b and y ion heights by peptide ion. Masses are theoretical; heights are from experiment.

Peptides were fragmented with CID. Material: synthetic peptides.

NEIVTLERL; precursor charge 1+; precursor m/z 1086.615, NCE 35
[357.177]=14.0 = b3+
[417.246]=2.0 = y3+
[456.245]=5.0 = b4+
[530.330]=4.0 = y4+
[557.293]=4.0 = b5+
[631.377]=7.0 = y5+
[670.377]=3.0 = b6+
[730.446]=20.0 = y6+
[799.420]=7.0 = b7+
[843.530]=100.0 = y7+
[955.521]=48.0 = b8+
[972.572]=7.0 = y8+

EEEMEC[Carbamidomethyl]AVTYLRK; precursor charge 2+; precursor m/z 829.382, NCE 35
[259.092]=4.0 = b2+
[303.214]=9.0 = y2+
[388.135]=7.0 = b3+
[390.242]=3.0 = y6++
[416.298]=17.0 = y3+
[505.776]=3.0 = y8++
[519.176]=4.0 = b4+
[570.298]=6.0 = y9++
[579.361]=34.0 = y4+
[635.818]=28.0 = y10++
[648.218]=8.0 = b5+
[680.409]=100.0 = y5+
[700.339]=29.0 = y11++
[756.329]=12.0 = b12++
[764.860]=17.0 = y12++
[779.477]=37.0 = y6+
[808.249]=16.0 = b6+
[850.515]=32.0 = y7+
[879.286]=8.0 = b7+
[978.354]=10.0 = b8+
[1010.545]=63.0 = y8+
[1079.402]=3.0 = b9+
[1139.588]=36.0 = y9+
[1242.465]=2.0 = b10+
[1270.628]=17.0 = y10+
[1355.549]=2.0 = b11+
[1399.671]=4.0 = y11+
[1511.651]=5.0 = b12+

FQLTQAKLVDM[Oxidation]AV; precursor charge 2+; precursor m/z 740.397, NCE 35
[276.134]=4.0 = b2+
[336.159]=5.0 = y3+
[389.218]=4.0 = b3+
[451.186]=35.0 = y4+
[490.266]=6.0 = b4+
[546.292]=3.0 = y10++
[550.254]=8.0 = y5+
[572.822]=6.0 = b10++
[602.834]=4.0 = y11++
[618.325]=12.0 = b5+
[646.339]=49.0 = b11++
[663.338]=11.0 = y6+
[681.858]=66.0 = b12++
[689.362]=19.0 = b6+
[791.433]=18.0 = y7+
[817.457]=10.0 = b7+
[862.470]=18.0 = y8+
[930.541]=17.0 = b8+
[990.529]=12.0 = y9+
[1029.609]=100.0 = b9+
[1091.577]=14.0 = y10+
[1144.636]=12.0 = b10+
[1204.661]=2.0 = y11+
[1291.672]=2.0 = b11+

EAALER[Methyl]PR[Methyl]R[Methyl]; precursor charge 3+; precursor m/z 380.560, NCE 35
[189.135]=7.0 = y1+
[201.087]=6.0 = b2+
[228.656]=3.0 = y3++
[272.124]=2.0 = b3+
[313.714]=67.0 = y4++
[342.687]=1.0 = b6++
[359.251]=8.0 = y2+
[434.777]=23.0 = y6++
[456.304]=4.0 = y3+
[470.296]=100.0 = y7++
[476.272]=8.0 = b8++
[505.815]=24.0 = y8++
[514.251]=7.0 = b5+

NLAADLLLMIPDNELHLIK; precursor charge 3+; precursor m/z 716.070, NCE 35
[228.134]=5.0 = b2+
[299.171]=3.0 = b3+
[539.798]=3.0 = y9++
[596.340]=2.0 = y10++
[623.424]=1.0 = y5+
[661.860]=2.0 = y11++
[774.945]=5.0 = y13++
[831.487]=3.0 = y14++
[889.000]=11.0 = y15++
[924.519]=29.0 = y16++
[960.037]=100.0 = y17++
[1078.589]=5.0 = y9+

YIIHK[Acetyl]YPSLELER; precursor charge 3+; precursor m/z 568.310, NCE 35
[175.119]=1.0 = y1+
[277.155]=5.0 = b2+
[304.162]=3.0 = y2+
[330.190]=2.0 = y5++
[417.246]=100.0 = y3+
[422.232]=45.0 = y7++
[430.737]=25.0 = b6++
[479.263]=9.0 = b7++
[503.764]=2.0 = y8++
[522.779]=12.0 = b8++
[527.298]=2.0 = b4+
[546.288]=24.0 = y4+
[579.321]=4.0 = b9++
[643.843]=10.0 = b10++
[657.346]=1.0 = y10++
[659.372]=13.0 = y5+
[697.403]=4.0 = b5+
[700.385]=3.0 = b11++
[713.888]=14.0 = y11++
[746.404]=10.0 = y6+
[764.906]=2.0 = b12++
[843.457]=35.0 = y7+
[860.466]=35.0 = b6+
[1044.551]=3.0 = b8+

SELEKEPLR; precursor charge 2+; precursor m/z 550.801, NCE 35
[175.119]=8.0 = y1+
[217.082]=31.0 = b2+
[288.203]=1.0 = y2+
[321.700]=10.0 = y5++
[330.166]=15.0 = b3+
[385.256]=71.0 = y3+
[386.222]=15.0 = y6++
[442.764]=100.0 = y7++
[459.209]=17.0 = b4+
[507.285]=7.0 = y8++
[514.298]=71.0 = y4+
[587.304]=5.0 = b5+
[642.393]=86.0 = y5+
[716.346]=27.0 = b6+
[771.436]=55.0 = y6+
[884.520]=26.0 = y7+
[926.483]=7.0 = b8+

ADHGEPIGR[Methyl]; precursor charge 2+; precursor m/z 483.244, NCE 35
[187.071]=1.0 = b2+
[189.135]=7.0 = y1+
[228.650]=1.0 = y4++
[246.156]=3.0 = y2+
[293.171]=1.0 = y5++
[304.127]=2.0 = b6++
[321.682]=2.0 = y6++
[324.130]=14.0 = b3+
[359.240]=1.0 = y3+
[360.669]=2.0 = b7++
[381.152]=11.0 = b4+
[389.180]=2.0 = b8++
[390.212]=100.0 = y7++
[447.725]=8.0 = y8++
[456.293]=41.0 = y4+
[510.194]=18.0 = b5+
[585.336]=6.0 = y5+
[607.247]=1.0 = b6+
[642.357]=31.0 = y6+
[720.331]=2.0 = b7+
[777.353]=3.0 = b8+
[779.416]=3.0 = y7+

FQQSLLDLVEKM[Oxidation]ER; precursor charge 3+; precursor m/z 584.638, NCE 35
[276.134]=14.0 = b2+
[404.193]=3.0 = b3+
[460.747]=7.0 = y7++
[518.261]=3.0 = y8++
[574.803]=7.0 = y9++
[579.292]=5.0 = y4+
[631.345]=5.0 = y10++
[674.861]=29.0 = y11++
[708.334]=2.0 = y5+
[738.890]=100.0 = y12++
[802.919]=3.0 = y13++

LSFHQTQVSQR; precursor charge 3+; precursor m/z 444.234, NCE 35
[175.119]=7.3 = y1+
[201.123]=17.1 = b2+
[243.129]=6.1 = b4++
[245.143]=6.1 = y4++
[303.178]=11.0 = y2+
[307.158]=2.4 = b5++
[309.172]=2.4 = y5++
[348.192]=4.9 = b3+
[357.682]=7.3 = b6++
[359.696]=6.1 = y6++
[390.210]=58.5 = y3+
[421.711]=45.1 = b7++
[423.725]=95.1 = y7++
[471.246]=17.1 = b8++
[485.251]=3.7 = b4+
[489.278]=62.2 = y4+
[492.254]=8.5 = y8++
[514.762]=8.5 = b9++
[565.789]=100.0 = y9++
[578.791]=7.3 = b10++
[609.305]=42.7 = y10++
[613.309]=4.9 = b5+
[617.337]=11.0 = y5+
[714.357]=6.1 = b6+
[718.384]=4.9 = y6+
[842.416]=6.1 = b7+
[846.443]=2.4 = y7+

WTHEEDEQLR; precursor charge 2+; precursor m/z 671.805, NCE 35
[288.134]=2.0 = b2+
[416.262]=3.0 = y3+
[425.193]=3.0 = b3+
[528.207]=100.0 = b8++
[545.304]=12.0 = y4+
[554.236]=3.0 = b4+
[578.765]=13.0 = y9++
[660.331]=6.0 = y5+
[683.278]=1.0 = b5+
[789.374]=17.0 = y6+
[798.305]=5.0 = b6+
[918.416]=23.0 = y7+
[927.348]=1.0 = b7+
[1055.475]=9.0 = y8+
[1168.491]=1.0 = b9+

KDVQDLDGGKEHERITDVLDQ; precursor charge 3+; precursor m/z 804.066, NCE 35
[244.129]=2.3 = b2+
[262.103]=8.1 = y2+
[343.198]=1.2 = b3+
[375.187]=3.5 = y3+
[471.256]=1.2 = b4+
[474.256]=3.5 = y4+
[586.283]=7.0 = b5+
[589.283]=1.2 = y5+
[593.291]=2.3 = b11++
[613.312]=2.3 = y10++
[661.820]=4.7 = b12++
[677.833]=1.2 = y11++
[690.330]=3.5 = y6+
[699.367]=3.5 = b6+
[726.342]=24.4 = b13++
[741.881]=1.2 = y12++
[770.392]=2.3 = y13++
[814.394]=14.0 = b7+
[856.416]=2.3 = y15++
[860.934]=5.8 = b15++
[911.458]=4.7 = b16++
[912.958]=11.6 = y16++
[928.437]=1.2 = b9+
[959.516]=4.7 = y8+
[968.972]=27.9 = b17++
[970.471]=9.3 = y17++
[1018.506]=54.7 = b18++
[1034.501]=3.5 = y18++
[1056.532]=2.3 = b10+
[1075.048]=93.0 = b19++
[1084.035]=11.6 = y19++
[1088.558]=2.3 = y9+
[1132.561]=100.0 = b20++
[1141.548]=26.7 = y20++
[1225.617]=2.3 = y10+
[1354.660]=1.2 = y11+
[1451.676]=2.3 = b13+

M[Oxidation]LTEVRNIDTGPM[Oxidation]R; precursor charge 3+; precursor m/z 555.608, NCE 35
[261.127]=16.0 = b2+
[362.174]=2.0 = b3+
[419.207]=5.0 = y3+
[430.718]=3.0 = b7++
[476.229]=6.0 = y4+
[487.260]=10.0 = b8++
[491.217]=4.0 = b4+
[538.269]=10.0 = y9++
[544.774]=13.0 = b9++
[577.276]=14.0 = y5+
[587.803]=18.0 = y10++
[590.285]=1.0 = b5+
[595.298]=3.0 = b10++
[623.808]=2.0 = b11++
[652.325]=20.0 = y11++
[692.303]=16.0 = y6+
[702.849]=100.0 = y12++
[746.387]=1.0 = b6+
[759.391]=10.0 = y13++
[860.429]=1.0 = b7+

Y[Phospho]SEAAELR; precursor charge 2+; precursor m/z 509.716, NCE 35
[175.119]=14.0 = y1+
[288.203]=55.0 = y2+
[331.069]=76.0 = b2+
[344.685]=2.0 = y6++
[388.201]=7.0 = y7++
[417.246]=76.0 = y3+
[460.112]=18.0 = b3+
[488.283]=100.0 = y4+
[531.149]=33.0 = b4+
[559.320]=83.0 = y5+
[602.186]=43.0 = b5+
[688.362]=40.0 = y6+
[731.228]=28.0 = b6+
[775.394]=7.0 = y7+
[844.312]=23.0 = b7+